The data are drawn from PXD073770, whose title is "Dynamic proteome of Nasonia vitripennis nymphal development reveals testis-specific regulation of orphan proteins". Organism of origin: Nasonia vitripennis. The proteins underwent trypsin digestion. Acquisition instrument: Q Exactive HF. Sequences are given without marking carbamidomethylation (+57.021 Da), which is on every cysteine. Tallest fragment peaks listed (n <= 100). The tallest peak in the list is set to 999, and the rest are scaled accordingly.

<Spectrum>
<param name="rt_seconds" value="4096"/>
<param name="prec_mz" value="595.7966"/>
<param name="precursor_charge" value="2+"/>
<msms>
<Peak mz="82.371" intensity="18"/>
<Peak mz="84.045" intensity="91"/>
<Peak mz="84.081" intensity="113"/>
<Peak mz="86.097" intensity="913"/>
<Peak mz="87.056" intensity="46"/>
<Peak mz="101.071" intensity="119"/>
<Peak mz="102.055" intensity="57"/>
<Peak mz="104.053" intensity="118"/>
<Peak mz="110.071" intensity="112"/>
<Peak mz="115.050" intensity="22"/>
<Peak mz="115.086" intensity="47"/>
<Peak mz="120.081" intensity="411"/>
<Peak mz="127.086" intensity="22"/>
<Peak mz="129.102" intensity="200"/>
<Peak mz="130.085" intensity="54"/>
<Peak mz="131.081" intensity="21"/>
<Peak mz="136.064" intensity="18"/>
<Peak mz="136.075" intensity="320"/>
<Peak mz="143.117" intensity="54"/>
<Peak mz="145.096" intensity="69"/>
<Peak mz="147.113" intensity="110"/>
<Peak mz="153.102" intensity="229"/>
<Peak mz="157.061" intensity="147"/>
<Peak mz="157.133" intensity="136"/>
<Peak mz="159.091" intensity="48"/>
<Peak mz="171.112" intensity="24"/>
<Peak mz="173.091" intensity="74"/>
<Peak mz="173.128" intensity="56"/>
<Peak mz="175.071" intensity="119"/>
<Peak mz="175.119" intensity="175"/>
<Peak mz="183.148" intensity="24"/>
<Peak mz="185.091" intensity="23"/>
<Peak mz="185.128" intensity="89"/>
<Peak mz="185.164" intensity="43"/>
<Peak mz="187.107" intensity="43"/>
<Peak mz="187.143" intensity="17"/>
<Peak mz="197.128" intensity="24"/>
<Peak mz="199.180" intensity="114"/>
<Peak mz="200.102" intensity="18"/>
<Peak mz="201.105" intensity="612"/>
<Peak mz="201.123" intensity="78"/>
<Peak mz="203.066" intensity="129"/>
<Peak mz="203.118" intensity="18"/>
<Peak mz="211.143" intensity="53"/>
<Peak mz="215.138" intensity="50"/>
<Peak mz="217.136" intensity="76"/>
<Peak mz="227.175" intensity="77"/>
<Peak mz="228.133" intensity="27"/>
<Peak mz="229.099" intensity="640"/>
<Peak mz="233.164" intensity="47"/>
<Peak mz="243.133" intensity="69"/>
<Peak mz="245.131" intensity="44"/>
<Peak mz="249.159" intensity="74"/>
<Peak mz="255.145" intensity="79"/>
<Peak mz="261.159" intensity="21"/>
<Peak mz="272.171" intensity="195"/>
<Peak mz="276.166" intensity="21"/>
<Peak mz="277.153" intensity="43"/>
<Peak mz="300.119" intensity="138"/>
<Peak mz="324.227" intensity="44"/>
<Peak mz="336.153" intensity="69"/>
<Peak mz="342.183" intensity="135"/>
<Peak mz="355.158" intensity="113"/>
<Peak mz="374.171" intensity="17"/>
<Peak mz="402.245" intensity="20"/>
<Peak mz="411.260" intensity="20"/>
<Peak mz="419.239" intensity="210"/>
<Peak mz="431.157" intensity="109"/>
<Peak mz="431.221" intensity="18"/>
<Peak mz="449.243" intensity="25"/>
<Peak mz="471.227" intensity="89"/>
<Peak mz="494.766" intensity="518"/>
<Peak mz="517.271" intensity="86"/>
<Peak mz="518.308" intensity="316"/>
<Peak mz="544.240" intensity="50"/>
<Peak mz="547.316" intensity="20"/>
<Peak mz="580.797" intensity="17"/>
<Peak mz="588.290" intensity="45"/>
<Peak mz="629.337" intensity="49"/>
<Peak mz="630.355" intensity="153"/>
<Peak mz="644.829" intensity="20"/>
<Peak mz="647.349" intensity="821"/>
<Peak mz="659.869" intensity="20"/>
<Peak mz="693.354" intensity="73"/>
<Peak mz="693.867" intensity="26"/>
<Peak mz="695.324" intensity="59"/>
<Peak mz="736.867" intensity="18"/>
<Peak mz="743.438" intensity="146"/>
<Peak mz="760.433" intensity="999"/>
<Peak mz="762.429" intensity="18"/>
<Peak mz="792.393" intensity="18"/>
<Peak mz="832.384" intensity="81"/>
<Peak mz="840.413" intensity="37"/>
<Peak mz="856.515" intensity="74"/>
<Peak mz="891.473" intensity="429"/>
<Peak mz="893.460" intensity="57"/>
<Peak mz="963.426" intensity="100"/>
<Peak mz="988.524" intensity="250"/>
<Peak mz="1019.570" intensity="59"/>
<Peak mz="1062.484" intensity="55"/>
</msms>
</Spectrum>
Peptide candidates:
- SDPMIEVFPR (0.99)
Error: -1.3 ppm
Intensity explained: 64%
Cleavages seen: 8 of 9
Source protein: Innexin (inx, A0A7M7QPW6)
Location: 230-239
Organism: Nasonia vitripennis
Order not shown by the fragments: S1-D2
Fragment ions:
- 175.119: y1
- 272.171: y2
- 419.239: y3
- 518.308: y4
- 647.349: y5
- 760.433: y6
- 891.473: y7
- 988.524: y8
- 494.766: y8^2+
- 203.066: b2
- 300.119: b3
- 431.157: b4
- 544.240: b5
- 255.145: y2-17
- 629.337: y5-18
- 175.071: a2
- 201.105: int(PM-28)
- 215.138: int(IE-28)
- 217.136: int(MI-28)
- 229.099: int(PM)
- 243.133: int(IE)
- 245.131: int(MI)
- 342.183: int(PMI)
- 374.171: int(MIE)
- 471.227: int(PMIE)
- 84.045: imm E-18
- 86.097: imm L/I
- 102.055: imm E
- 104.053: imm M
- 120.081: imm F